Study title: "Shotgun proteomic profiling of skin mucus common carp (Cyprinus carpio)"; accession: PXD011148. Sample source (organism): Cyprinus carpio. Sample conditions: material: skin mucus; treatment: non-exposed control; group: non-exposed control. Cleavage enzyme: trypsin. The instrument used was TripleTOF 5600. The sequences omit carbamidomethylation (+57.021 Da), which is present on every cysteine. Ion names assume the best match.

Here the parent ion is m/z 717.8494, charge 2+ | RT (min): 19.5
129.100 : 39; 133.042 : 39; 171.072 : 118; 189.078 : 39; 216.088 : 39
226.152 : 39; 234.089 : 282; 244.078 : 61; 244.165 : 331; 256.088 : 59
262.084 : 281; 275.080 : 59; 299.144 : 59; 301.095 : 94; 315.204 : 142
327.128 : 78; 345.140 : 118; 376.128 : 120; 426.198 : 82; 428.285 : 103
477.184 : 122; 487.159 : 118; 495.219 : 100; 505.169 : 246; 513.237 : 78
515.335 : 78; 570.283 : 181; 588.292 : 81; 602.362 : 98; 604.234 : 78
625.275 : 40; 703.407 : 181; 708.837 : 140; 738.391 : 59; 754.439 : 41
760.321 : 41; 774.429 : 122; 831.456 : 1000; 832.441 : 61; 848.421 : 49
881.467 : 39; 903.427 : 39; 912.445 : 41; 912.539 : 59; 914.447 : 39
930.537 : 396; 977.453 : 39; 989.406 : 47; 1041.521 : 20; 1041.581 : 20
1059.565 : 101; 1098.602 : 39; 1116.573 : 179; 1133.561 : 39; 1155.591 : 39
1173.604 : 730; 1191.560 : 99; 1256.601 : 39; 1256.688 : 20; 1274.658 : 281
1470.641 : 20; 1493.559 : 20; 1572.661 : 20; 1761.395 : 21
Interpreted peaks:
a1: 133.042
a2: 234.089
b2-H2O: 244.078
y2: 244.165
b2: 262.084
b3-H2O: 301.095
y3: 315.204
internal TGGE: 345.140
b4: 376.128
y4: 428.285
b5-H2O: 487.159
b5: 505.169
y6: 602.362
b6: 604.234
y7: 703.407
parent-H2O 2+: 708.837
y8: 774.429
y9: 831.456
y10: 930.537
b11-H2O: 989.406
y11: 1059.565
y12: 1116.573
y13-H2O: 1155.591
y13: 1173.604
y14: 1274.658
Rank 1: CTGGEVGATSSLAPK
Confidence: 0.99
Calculated monoisotopic mass: 1433.6820 Da
Matched intensity: 71%
Bond coverage: 12 of 14
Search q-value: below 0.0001
Order not shown by the fragments: P14-K15